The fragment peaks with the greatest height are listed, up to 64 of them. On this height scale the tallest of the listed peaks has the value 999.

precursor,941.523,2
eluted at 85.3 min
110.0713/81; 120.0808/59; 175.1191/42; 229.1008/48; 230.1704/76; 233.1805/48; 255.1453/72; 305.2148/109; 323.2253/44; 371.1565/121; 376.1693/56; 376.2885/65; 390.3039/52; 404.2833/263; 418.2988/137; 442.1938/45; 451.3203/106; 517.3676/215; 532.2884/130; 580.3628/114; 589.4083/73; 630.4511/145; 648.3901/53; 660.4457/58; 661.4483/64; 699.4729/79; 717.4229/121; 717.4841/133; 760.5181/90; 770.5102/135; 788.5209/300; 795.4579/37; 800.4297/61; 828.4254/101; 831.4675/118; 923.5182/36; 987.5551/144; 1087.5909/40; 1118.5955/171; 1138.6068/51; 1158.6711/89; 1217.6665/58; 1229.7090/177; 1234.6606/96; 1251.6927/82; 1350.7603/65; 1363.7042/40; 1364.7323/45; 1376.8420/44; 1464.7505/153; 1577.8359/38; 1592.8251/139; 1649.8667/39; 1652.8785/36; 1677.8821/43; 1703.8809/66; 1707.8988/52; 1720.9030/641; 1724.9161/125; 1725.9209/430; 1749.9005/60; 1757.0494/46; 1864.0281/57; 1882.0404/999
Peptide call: (+304.21)-LTEFQTNLVPYPR
Assignment confidence: 99%
Formula: C81[13C]7H137N19[15N]2O24
Cleavages seen: 9 of 12
Neutral mass: 1881.031 Da
Order not fixed by the main ion series: T6-N7, P10-P12
Assigned peaks:
* 120.0808 = immonium F
* 175.1191 = y1
* 255.1453 = y2-NH3
* 305.2148 = intact tag
* 390.3039 = a1
* 418.2988 = b1
* 532.2884 = y4
* 648.3901 = b3
* 795.4579 = b4
* 923.5182 = b5
* 1087.5909 = y9
* 1138.6068 = b7
* 1234.6606 = y10
* 1251.6927 = b8
* 1350.7603 = b9
* 1363.7042 = y11
* 1464.7505 = y12
* 1882.0404 = precursor

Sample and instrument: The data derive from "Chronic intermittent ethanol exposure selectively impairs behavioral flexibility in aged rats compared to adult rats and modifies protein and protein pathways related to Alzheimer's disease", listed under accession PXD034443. The biological material was derived from Rattus norvegicus. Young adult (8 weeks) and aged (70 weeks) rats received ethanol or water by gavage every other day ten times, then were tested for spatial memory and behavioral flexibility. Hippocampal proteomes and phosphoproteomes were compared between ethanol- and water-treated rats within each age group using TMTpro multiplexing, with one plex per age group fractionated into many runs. Sample conditions: material: hippocampus; time: young adult (8 weeks old at start); tmt mix: ethanol gavage and water gavage rats; fraction: 10. The peptides come from proteins digested with trypsin. The measurements were made on Q Exactive HF.